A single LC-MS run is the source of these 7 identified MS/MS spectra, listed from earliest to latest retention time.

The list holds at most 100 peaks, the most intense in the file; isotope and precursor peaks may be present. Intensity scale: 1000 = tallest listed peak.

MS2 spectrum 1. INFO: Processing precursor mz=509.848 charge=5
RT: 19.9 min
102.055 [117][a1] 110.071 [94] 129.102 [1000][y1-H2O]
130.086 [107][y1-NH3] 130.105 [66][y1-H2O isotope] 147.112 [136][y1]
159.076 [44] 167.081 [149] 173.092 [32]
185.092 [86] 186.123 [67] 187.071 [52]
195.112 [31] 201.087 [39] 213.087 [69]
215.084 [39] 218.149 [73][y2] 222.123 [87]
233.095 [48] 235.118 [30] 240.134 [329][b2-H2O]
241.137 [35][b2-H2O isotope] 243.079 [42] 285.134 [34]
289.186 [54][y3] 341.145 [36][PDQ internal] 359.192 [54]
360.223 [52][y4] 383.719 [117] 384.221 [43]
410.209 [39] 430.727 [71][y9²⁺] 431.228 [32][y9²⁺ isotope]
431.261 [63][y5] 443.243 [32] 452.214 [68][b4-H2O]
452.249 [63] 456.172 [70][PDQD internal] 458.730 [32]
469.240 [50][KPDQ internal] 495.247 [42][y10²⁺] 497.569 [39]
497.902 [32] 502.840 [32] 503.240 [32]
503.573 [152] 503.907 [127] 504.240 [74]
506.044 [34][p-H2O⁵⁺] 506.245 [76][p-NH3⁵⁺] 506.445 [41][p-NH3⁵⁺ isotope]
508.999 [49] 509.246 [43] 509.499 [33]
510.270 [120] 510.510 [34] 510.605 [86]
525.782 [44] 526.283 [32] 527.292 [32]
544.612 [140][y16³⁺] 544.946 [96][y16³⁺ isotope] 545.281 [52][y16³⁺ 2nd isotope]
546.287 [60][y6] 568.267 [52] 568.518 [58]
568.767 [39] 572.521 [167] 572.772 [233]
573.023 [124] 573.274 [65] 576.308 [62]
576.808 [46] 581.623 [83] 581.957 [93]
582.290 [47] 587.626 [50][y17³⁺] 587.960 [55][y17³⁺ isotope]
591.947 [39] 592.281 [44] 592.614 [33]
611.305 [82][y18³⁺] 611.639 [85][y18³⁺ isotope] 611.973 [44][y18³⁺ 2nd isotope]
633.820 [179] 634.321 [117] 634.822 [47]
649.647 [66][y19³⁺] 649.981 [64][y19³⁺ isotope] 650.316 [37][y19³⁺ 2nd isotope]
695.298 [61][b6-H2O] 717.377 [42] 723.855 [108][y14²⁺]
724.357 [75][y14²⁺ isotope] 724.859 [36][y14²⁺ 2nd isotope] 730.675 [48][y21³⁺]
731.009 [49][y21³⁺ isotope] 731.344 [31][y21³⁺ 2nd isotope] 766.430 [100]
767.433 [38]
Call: EKPDQDAEGKAEEKEGEKDAAAAK selected as M+1 - 0.90
Intensity explained: 49%; Cleavages seen: 14 of 23

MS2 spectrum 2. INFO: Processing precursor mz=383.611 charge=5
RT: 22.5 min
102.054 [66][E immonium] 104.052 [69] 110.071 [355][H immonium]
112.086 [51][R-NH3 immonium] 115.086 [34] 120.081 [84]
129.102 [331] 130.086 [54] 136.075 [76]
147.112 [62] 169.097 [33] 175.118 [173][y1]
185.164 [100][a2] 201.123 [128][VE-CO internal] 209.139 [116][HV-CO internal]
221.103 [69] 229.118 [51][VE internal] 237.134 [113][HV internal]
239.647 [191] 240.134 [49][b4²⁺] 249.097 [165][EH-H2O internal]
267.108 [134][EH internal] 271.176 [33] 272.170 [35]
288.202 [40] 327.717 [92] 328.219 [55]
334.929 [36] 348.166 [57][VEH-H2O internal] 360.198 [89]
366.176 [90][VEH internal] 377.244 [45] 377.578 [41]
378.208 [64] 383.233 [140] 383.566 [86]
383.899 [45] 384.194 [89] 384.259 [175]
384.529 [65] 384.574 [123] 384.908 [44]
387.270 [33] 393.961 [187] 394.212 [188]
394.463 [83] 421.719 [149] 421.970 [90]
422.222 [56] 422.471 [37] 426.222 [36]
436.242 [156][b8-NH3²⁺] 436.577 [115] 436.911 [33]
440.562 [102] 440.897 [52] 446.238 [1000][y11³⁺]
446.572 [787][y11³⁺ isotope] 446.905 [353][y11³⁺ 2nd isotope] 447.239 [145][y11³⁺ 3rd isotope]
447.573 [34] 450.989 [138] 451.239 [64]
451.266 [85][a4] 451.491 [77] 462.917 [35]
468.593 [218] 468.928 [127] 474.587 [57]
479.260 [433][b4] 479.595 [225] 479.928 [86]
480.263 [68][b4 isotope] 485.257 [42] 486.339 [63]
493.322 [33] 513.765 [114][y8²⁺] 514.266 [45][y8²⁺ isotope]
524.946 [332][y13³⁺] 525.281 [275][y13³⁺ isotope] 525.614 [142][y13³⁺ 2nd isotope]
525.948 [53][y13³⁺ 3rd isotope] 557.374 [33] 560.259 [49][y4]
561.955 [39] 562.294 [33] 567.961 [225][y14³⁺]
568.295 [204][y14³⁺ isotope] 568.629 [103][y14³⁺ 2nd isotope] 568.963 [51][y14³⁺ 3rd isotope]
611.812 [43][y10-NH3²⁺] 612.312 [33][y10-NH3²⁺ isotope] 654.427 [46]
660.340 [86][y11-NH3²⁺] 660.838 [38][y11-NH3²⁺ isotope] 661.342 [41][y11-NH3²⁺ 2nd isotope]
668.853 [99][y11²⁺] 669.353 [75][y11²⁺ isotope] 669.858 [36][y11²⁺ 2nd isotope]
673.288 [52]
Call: LVEHVPGRPVRNPQC[Carbamidomethyl]R - 0.99
Intensity explained: 58%; Cleavages seen: 7 of 15

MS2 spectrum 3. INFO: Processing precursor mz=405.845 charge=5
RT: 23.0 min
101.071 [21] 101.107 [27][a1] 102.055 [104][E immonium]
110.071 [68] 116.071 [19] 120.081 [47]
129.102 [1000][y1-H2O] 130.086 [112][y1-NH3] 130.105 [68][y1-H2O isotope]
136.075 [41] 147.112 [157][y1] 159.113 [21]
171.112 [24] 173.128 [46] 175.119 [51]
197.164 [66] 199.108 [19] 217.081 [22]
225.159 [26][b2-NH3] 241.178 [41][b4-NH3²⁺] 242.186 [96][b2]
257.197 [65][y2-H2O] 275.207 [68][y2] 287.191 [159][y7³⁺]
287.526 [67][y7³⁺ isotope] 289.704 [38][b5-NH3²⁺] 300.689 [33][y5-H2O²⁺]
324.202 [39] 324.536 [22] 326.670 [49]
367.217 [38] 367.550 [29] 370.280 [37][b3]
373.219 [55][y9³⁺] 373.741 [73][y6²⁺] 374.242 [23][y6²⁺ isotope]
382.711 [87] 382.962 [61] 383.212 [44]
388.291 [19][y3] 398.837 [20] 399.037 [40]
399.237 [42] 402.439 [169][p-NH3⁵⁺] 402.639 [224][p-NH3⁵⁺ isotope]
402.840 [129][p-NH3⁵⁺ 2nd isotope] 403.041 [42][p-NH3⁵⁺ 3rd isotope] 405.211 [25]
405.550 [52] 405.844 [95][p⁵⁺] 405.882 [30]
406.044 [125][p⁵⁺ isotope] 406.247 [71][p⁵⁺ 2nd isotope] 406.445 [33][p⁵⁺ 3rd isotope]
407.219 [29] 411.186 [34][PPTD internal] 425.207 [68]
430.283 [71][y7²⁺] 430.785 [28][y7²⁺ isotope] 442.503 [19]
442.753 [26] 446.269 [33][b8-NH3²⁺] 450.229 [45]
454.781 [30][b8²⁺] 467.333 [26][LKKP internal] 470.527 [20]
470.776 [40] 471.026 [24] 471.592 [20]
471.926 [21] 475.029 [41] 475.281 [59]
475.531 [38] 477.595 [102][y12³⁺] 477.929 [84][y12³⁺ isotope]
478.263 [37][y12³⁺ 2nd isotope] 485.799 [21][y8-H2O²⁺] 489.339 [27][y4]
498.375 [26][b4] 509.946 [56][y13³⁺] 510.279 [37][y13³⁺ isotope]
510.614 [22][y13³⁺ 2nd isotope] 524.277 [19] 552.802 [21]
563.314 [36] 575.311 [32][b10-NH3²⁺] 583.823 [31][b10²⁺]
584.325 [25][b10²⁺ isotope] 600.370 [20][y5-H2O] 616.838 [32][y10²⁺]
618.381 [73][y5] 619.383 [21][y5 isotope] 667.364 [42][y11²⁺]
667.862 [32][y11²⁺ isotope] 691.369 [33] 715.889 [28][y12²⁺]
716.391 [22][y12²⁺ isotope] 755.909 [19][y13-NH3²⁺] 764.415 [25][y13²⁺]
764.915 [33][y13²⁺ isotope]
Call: KLKKPPTDEELKETIKK - 0.99
Intensity explained: 73%; Cleavages seen: 14 of 16

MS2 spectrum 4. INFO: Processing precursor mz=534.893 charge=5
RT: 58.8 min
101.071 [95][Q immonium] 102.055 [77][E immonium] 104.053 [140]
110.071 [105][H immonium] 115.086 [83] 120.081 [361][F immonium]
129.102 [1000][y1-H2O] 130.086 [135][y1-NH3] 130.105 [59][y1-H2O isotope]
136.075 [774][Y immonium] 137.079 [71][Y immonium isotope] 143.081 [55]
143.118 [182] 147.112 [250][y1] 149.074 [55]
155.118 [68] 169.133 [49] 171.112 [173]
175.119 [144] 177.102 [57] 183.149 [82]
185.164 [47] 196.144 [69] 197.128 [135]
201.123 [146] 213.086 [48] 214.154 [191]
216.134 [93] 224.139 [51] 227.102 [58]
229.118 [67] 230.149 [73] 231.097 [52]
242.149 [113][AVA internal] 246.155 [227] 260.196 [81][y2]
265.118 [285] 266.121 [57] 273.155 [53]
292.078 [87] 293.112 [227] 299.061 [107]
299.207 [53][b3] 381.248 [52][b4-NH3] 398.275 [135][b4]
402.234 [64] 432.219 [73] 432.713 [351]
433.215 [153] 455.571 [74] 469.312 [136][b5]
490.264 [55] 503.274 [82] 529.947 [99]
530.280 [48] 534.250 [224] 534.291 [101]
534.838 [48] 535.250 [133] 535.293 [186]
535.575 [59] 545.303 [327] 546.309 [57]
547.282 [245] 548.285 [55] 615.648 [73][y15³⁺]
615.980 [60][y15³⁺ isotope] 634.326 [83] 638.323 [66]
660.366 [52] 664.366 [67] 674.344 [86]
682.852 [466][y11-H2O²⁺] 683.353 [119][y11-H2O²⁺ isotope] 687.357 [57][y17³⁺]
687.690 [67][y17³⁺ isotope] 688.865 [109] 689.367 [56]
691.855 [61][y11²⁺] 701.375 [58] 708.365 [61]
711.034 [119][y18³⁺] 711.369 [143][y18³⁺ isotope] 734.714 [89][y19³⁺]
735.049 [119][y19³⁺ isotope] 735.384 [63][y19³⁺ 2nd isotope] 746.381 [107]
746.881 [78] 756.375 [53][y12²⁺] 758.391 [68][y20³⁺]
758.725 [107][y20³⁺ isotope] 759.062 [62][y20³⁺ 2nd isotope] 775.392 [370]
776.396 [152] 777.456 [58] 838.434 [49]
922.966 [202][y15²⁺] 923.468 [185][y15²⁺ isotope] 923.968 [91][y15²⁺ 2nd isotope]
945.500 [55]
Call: KVAVAAASKPHVEIRQDGDQFYIK - 0.99
Intensity explained: 45%; Cleavages seen: 10 of 23

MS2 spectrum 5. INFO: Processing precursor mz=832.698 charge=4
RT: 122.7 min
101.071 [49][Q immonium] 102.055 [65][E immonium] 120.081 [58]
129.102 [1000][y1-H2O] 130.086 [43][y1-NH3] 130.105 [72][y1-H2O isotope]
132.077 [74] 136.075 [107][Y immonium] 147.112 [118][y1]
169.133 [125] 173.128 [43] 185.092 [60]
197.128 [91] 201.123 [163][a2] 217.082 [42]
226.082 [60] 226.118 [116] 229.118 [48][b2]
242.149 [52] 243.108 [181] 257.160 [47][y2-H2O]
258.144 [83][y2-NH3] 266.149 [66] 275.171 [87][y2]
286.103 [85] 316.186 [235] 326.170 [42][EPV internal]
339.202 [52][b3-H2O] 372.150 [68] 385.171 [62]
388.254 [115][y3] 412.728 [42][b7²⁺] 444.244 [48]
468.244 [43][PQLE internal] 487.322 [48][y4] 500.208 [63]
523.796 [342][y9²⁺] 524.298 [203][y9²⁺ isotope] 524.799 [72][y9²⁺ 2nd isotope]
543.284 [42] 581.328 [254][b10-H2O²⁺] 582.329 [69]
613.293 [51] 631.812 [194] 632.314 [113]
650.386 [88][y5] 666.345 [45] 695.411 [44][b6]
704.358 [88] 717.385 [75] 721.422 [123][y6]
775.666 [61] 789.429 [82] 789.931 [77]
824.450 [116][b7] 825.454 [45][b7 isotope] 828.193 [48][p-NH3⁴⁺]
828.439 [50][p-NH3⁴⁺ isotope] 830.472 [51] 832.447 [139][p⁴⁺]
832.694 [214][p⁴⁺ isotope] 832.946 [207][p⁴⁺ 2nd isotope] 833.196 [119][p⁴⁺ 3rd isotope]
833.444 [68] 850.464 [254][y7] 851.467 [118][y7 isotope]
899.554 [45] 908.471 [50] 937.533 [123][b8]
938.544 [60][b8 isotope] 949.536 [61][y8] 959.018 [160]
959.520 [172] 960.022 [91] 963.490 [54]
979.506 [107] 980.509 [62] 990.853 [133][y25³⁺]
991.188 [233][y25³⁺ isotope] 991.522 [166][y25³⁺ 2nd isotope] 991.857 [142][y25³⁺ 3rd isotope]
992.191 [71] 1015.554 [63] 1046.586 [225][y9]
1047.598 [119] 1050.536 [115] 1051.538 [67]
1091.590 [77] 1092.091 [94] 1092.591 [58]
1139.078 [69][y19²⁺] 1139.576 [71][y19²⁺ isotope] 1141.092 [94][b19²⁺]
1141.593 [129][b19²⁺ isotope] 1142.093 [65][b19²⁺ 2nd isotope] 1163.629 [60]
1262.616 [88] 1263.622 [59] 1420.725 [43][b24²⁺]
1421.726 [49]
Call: DIKPQLELIEDEEKLKETEPVEAYVIQK selected as M+1 - 0.90
Intensity explained: 60%; Cleavages seen: 15 of 27

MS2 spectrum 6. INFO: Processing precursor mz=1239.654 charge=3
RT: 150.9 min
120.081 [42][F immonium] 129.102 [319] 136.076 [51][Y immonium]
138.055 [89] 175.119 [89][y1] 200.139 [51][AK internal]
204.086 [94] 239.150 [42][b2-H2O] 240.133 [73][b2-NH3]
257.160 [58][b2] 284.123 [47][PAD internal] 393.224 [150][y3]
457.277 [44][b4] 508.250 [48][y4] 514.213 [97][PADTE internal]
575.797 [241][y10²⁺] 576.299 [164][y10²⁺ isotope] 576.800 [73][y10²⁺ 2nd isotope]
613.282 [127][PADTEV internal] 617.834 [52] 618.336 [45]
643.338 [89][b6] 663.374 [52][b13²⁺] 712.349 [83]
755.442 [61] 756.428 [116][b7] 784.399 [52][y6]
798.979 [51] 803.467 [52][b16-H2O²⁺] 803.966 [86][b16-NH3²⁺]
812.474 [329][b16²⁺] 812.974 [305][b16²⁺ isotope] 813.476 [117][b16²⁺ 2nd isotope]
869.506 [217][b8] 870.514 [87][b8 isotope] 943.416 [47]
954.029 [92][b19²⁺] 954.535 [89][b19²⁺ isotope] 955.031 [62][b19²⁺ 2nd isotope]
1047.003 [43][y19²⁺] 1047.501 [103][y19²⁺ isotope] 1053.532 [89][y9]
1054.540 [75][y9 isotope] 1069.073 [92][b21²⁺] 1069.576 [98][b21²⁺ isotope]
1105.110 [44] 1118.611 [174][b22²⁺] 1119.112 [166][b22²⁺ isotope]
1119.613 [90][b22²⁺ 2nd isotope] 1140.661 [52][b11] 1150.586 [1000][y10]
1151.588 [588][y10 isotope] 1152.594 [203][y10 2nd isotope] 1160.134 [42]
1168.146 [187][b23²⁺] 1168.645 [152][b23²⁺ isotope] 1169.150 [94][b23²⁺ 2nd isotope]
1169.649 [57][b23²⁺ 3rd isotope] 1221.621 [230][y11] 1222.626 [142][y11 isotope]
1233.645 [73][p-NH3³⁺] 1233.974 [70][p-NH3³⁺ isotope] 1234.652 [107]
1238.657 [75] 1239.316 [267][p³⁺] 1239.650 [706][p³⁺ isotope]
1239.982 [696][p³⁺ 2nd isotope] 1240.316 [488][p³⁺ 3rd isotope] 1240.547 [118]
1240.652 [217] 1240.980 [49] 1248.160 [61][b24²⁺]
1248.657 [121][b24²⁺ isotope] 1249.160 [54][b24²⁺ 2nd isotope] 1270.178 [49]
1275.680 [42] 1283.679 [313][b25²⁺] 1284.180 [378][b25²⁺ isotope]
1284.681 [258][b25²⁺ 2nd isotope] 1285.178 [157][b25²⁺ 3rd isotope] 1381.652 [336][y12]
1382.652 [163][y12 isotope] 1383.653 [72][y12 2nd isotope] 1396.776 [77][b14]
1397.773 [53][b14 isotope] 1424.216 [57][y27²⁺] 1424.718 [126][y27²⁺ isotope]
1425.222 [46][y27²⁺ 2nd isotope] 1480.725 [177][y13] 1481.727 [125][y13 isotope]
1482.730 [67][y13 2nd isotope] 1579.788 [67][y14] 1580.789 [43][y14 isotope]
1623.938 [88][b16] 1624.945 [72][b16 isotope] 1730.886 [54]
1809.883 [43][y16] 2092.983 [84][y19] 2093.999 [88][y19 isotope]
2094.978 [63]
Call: KQSLGELIGTLNAAKVPADTEVVC[Carbamidomethyl]APPTAYIDFAR selected as M+1 - 0.90
Intensity explained: 88%; Cleavages seen: 20 of 34

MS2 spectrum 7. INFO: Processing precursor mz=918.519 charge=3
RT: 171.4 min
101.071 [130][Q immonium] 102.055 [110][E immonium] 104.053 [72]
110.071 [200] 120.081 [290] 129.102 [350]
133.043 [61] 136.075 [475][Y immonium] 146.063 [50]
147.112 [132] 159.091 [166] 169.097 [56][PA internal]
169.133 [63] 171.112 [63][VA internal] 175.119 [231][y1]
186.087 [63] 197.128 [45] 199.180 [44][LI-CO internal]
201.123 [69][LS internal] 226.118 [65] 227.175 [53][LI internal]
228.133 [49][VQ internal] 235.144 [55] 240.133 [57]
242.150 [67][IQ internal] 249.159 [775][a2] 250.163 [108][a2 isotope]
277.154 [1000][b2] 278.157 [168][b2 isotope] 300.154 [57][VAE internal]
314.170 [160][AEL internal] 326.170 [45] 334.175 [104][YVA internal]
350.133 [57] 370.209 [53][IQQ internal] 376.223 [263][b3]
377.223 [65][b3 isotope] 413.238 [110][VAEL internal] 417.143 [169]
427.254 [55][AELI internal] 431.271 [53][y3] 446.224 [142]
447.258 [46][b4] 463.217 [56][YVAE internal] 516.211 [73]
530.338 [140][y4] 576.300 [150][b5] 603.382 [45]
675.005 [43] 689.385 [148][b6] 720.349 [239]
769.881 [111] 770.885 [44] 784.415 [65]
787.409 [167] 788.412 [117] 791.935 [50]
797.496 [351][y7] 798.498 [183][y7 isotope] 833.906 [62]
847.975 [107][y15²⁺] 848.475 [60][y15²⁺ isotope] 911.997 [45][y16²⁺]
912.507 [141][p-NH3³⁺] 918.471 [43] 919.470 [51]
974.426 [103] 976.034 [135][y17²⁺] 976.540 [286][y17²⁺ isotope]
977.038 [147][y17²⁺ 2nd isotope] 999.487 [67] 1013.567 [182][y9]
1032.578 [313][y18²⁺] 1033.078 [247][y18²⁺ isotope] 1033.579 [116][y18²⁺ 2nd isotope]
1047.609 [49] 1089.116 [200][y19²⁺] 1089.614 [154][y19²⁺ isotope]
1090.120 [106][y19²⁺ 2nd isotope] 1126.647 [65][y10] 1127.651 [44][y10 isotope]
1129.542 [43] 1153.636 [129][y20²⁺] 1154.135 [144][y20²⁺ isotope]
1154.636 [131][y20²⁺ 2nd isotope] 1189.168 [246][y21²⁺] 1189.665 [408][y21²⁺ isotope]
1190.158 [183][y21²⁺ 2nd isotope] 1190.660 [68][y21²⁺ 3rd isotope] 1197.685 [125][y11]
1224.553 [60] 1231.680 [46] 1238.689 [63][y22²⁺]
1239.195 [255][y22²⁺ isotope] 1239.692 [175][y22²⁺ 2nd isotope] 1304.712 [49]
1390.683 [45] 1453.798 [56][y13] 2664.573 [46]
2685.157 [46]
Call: IYVAELIQQLQQQALSEPAVVQKR selected as M+1 - 0.90
Intensity explained: 72%; Cleavages seen: 16 of 23

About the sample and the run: The sample was sourced from Homo sapiens. Protein cleavage by trypsin. Spectra were acquired by HCD fragmentation.